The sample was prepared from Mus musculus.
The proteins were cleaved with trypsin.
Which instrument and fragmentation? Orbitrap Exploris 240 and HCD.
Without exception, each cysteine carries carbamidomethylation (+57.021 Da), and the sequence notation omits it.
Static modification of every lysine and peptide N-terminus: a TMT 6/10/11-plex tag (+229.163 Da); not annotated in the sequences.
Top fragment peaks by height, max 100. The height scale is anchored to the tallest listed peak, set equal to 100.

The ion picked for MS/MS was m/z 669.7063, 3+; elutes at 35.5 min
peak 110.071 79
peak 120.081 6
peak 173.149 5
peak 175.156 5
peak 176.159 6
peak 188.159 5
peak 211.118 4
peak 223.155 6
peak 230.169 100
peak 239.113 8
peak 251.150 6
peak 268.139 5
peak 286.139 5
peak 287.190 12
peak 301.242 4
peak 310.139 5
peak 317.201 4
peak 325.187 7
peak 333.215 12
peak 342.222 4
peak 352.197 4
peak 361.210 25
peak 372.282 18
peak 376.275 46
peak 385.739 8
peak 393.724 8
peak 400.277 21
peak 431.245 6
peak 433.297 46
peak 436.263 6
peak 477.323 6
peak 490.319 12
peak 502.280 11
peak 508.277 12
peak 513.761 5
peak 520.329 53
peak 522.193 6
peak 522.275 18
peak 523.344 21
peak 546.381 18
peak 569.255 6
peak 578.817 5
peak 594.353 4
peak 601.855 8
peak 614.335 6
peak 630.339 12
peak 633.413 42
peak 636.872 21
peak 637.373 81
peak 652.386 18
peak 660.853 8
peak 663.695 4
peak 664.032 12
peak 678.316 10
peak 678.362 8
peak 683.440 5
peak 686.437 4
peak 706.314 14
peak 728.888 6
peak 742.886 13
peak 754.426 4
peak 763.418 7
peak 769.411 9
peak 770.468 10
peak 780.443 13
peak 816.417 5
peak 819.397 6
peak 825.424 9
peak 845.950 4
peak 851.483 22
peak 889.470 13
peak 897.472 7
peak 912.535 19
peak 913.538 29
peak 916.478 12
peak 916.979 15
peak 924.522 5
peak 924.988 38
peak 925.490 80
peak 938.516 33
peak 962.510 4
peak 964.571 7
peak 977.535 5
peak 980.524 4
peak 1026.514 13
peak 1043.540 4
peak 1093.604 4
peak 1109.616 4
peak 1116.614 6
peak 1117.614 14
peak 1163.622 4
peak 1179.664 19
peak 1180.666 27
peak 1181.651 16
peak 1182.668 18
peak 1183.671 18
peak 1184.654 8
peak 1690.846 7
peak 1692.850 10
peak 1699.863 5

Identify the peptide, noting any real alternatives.
SNAQRQEIAQEFK 0.99

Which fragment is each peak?
120.08 -> Imm-F, 230.17 -> whole tag, 317.20 -> b1+, 376.28 -> y1+, 393.72 -> b5++, 431.25 -> b2+, 502.28 -> b3+, 513.76 -> b7-NH3++, 522.28 -> b7++, 523.34 -> y2+, 578.82 -> b8++, 614.34 -> b9++, 630.34 -> b4+, 652.39 -> y3+, 663.70 -> p-H2O+++, 664.03 -> p-NH3+++, 678.36 -> b10++, 742.89 -> b11++, 763.42 -> y4-NH3+, 769.41 -> b5-NH3+, 780.44 -> y4+, 816.42 -> b12++, 845.95 -> y12++, 851.48 -> y5+, 897.47 -> b6-NH3+, 964.57 -> y6+, 1026.51 -> b7-NH3+, 1043.54 -> b7+, 1093.60 -> y7+

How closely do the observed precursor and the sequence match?
From the calculated m/z, 669.7056, an error of +1.0 ppm follows.

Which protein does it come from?
Annexin A5 (Anxa5, P48036), residues 44 to 56.

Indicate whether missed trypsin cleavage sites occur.
After R5; 1 in total.

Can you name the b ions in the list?
b1, b2, b3, b4, b5, b7, b8, b9, b10, b11 and b12.